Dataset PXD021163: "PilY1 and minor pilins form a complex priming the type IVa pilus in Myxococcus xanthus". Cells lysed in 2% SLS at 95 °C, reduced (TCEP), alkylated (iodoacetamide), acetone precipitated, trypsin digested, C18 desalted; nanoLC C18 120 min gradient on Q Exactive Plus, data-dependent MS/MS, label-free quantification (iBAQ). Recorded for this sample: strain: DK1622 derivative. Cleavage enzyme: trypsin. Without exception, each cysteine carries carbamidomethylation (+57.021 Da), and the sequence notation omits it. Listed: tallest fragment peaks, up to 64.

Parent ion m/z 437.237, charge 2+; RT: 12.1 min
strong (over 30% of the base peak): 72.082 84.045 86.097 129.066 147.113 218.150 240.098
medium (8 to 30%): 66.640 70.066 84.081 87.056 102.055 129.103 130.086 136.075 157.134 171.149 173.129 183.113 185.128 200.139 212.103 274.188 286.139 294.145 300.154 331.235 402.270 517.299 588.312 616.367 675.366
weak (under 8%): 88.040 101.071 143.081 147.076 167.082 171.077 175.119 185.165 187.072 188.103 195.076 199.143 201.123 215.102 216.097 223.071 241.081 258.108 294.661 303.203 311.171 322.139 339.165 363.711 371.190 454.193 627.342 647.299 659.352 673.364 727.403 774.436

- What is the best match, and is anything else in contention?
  {"EQVDALAK": 0.99}

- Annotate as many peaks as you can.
  72.082 = imm. V | 84.045 = imm. E-H2O | 240.098 = b2-H2O | 218.150 = y2 | 86.097 = imm. L/I | 147.113 = y1 | 517.299 = y5 | 616.367 = y6 | 129.103 = y1-H2O | 102.055 = a1 | 200.139 = y2-H2O | 402.270 = y4 | 130.086 = y1-NH3 | 331.235 = y3 | 84.081 = imm. K-NH3 | 157.134 = internal AL-CO | 300.154 = internal DAL | 286.139 = internal VDA | 185.128 = internal AL | 88.040 = imm. D | 727.403 = y7-NH3 | 201.123 = y2-NH3 | 258.108 = b2 | 454.193 = b4-H2O | 339.165 = b3-H2O | 215.102 = internal VD | 363.711 = y7-H2O²⁺ | 101.071 = imm. Q | 187.072 = internal DA | 241.081 = b2-NH3 | 371.190 = internal DALA

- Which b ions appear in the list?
  b2.

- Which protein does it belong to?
  DUF4139 domain-containing protein (MXAN_0657, Q1DEJ8), residues 590 to 597.